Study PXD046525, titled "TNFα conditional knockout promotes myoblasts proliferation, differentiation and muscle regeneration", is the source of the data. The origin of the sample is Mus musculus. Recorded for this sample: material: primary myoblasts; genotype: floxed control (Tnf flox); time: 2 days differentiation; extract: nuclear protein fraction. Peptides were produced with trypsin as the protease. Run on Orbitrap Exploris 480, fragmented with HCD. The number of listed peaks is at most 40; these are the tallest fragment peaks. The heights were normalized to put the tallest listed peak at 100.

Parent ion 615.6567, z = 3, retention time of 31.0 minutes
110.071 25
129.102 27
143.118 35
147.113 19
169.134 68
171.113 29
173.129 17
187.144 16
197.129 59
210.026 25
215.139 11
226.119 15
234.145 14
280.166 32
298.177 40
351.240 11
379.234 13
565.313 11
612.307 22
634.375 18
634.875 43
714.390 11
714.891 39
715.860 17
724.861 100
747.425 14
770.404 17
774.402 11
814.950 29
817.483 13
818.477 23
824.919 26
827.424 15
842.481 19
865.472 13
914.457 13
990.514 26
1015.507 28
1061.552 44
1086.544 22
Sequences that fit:
  [Delta:H(2)C(2)]-VATVPQHATSGPGPADVSK (80%)
  anything else (20%)
Precursor neutral mass: 1843.948 Da
Peak annotations: {"110.071": "immonium H", "129.102": "y(1)-H2O", "147.113": "y(1)", "169.134": "a(2)", "197.129": "b(2)", "226.119": "PQ internal", "234.145": "y(2)", "280.166": "b(3)-H2O", "298.177": "b(3)", "379.234": "b(4)-H2O", "612.307": "y(13)²⁺", "715.860": "y(15)-H2O²⁺", "724.861": "y(15)²⁺", "770.404": "y(8)", "774.402": "y(16)²⁺", "824.919": "y(17)²⁺", "827.424": "y(9)", "914.457": "y(10)", "1015.507": "y(11)", "1086.544": "y(12)"}